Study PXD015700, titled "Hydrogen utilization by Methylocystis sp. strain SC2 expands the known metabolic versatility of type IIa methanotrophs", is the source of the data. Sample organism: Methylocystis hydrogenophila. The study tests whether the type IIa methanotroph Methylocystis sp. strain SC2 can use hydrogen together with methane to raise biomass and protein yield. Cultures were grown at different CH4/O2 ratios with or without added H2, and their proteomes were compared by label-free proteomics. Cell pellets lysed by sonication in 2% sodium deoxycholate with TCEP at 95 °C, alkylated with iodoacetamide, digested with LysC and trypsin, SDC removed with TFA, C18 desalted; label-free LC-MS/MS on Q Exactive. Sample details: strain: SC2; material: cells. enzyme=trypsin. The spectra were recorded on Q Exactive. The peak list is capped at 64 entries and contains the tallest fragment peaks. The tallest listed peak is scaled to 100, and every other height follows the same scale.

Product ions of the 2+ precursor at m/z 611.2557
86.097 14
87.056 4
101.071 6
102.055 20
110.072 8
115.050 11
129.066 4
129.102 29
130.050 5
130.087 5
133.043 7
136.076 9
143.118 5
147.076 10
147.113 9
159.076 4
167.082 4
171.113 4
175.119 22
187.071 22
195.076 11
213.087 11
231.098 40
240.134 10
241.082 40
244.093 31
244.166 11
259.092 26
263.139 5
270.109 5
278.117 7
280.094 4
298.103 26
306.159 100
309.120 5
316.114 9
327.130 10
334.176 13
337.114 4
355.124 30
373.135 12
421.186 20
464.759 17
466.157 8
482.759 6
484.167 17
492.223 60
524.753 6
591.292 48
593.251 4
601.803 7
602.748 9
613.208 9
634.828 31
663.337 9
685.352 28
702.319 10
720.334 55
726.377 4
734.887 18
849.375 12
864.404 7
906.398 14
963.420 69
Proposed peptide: EEGGEEVADMR
Estimated confidence: 99%
Alternatives: none in contention
Mods: none
Monoisotopic mass: 1220.4979 Da
Explained intensity: 67%
Bonds covered: 9 of 10
Order taken from the database: none
Identified fragments: 175.119 is y1 | 306.159 is y2 | 421.186 is y3 | 492.223 is y4 | 591.292 is y5 | 720.334 is y6 | 849.375 is y7 | 906.398 is y8 | 963.420 is y9 | 259.092 is b2 | 316.114 is b3 | 373.135 is b4 | 702.319 is y6-18 | 241.082 is b2-18 | 298.103 is b3-18 | 355.124 is b4-18 | 484.167 is b5-18 | 613.208 is b6-18 | 102.055 is a1 | 231.098 is a2 | 602.748 is p-17^2 | 87.056 is internal GG-28 | 115.050 is internal GG | 143.118 is internal VA-28 | 159.076 is internal EG-28 | 171.113 is internal VA | 187.071 is internal EG | 244.093 is internal EGG